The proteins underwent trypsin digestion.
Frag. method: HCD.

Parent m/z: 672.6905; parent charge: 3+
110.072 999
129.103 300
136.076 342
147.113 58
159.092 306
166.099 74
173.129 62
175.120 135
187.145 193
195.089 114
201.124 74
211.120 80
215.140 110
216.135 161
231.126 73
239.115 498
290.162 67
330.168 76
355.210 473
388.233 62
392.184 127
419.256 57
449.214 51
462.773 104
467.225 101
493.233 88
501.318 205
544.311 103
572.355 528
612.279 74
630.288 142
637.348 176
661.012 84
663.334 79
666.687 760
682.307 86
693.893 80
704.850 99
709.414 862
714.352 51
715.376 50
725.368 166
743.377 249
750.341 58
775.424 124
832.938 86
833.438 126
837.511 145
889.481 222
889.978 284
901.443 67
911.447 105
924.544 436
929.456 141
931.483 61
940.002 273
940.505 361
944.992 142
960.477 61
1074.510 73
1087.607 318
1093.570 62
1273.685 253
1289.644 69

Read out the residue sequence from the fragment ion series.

The neutral mass of the precursor (m/z 672.6905, 3+) is 2015.050 Da.

Start at 19.018 (water plus a proton) and follow the y series from the C-terminus:
y1 175.120: +156.102 = R
y3 388.233: +213.113 = a gap that could be G + R, or N + V
y4 501.318: +113.085 = L/I
y5 572.355: +71.037 = A
y6 709.414: +137.059 = H
y7 837.511: +128.097 = K
y8 924.544: +87.033 = S
y9 1087.607: +163.063 = Y
y10 1273.685: +186.078 = W
MH+ exceeds the last y ion by 742.37, corresponding to a gap of unknown composition

Reading from the N-terminal end, the b series starts at a proton (1.007):
b2 239.115: +238.108 = a gap that could be H + T
b4 467.225: +228.110 = a gap that could be D + L/I, or E + V, or M + P
b5 630.288: +163.063 = Y
b6 743.377: +113.089 = L/I
b7 929.456: +186.079 = W

From these steps alone: <238.108><228.110>YLWYSKHAL<213.113>R. L = Leu or Ile.

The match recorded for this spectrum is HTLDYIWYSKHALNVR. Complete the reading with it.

- HT: calculated 238.107, observed 238.108
- LD: calculated 228.111, observed 228.110
- NV: calculated 213.111, observed 213.113
Total: 2015.038 Da calculated, 2015.050 Da from the precursor.

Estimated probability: 99%
Assigned peaks:
- H immonium, 110.07
- Y immonium, 136.08
- W immonium, 159.09
- y1, 175.12
- internal TL-CO, 187.15
- a2, 211.12
- internal TL, 215.14
- internal SK, 216.14
- b2, 239.12
- internal TLD, 330.17
- y6++, 355.21
- y3, 388.23
- internal LDY, 392.18
- y7++, 419.26
- b4-H2O, 449.21
- y8++, 462.77
- b4, 467.23
- internal TLDY, 493.23
- y4, 501.32
- y9++, 544.31
- y5, 572.36
- b5-H2O, 612.28
- b5, 630.29
- y10++, 637.35
- prec-H2O+++, 666.69
- y11++, 693.89
- y6, 709.41
- b11-NH3++, 714.35
- b6-H2O, 725.37
- b6, 743.38
- y12++, 775.42
- y13++, 832.94
- y13++ 13C, 833.44
- y7, 837.51
- y14++, 889.48
- y14++ 13C, 889.98
- b7-H2O, 911.45
- y8, 924.54
- b7, 929.46
- y15-NH3++, 931.48
- y15++, 940.00
- y15++ 13C, 940.51
- b8-H2O, 1074.51
- y9, 1087.61
- y10, 1273.69
- b10-H2O, 1289.64